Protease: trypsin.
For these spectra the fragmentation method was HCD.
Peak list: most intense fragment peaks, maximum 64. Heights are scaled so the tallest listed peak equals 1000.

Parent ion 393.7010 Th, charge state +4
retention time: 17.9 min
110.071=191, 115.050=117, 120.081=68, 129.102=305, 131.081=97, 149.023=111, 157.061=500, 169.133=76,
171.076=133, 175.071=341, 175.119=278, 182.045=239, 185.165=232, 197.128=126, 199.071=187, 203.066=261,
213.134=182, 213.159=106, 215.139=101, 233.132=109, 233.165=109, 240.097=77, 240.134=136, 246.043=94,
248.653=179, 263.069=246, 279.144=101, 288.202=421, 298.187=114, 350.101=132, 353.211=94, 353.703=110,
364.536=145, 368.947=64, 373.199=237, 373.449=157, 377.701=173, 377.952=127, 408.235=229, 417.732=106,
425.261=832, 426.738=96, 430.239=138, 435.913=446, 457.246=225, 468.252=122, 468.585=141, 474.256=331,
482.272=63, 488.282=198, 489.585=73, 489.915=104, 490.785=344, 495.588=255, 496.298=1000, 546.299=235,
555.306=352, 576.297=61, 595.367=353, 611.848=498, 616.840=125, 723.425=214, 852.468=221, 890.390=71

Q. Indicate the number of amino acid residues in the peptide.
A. It contains 13 residues.

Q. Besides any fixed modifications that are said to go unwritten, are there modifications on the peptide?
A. Yes. Modification(s): oxidation on M3.

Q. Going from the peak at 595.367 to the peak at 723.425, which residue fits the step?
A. The spacing of 128.058 matches glutamine (Q), whose residue mass is 128.059.

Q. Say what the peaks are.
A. 175.119 -> y1 +R | 288.202 -> y2 +I | 425.261 -> y3 +H | 213.134 -> y3++ | 496.298 -> y4 +A | 248.653 -> y4++ | 595.367 -> y5 +V | 298.187 -> y5++ | 723.425 -> y6 +Q | 852.468 -> y7 +E | 426.738 -> y7++ | 490.785 -> y8++ +K | 555.306 -> y9++ +E | 611.848 -> y10++ +L | 408.235 -> y10+++ | 457.246 -> y11+++ +M(ox) | 495.588 -> y12+++ +D | 203.066 -> b2 +SD | 350.101 -> b3 +M(ox) | 353.703 -> y6-NH3++ | 417.732 -> y7-H2O++ | 482.272 -> y8-NH3++ | 546.299 -> y9-H2O++ | 175.071 -> a2 | 377.701 -> precursor-CH4SO++++ | 263.069 -> int. DM(ox) | 110.071 -> imm. H | 377.952 -> precursor-CH4SO++++ M+1

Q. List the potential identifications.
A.
1) SDM(ox)LEKEQVAHIR (0.99)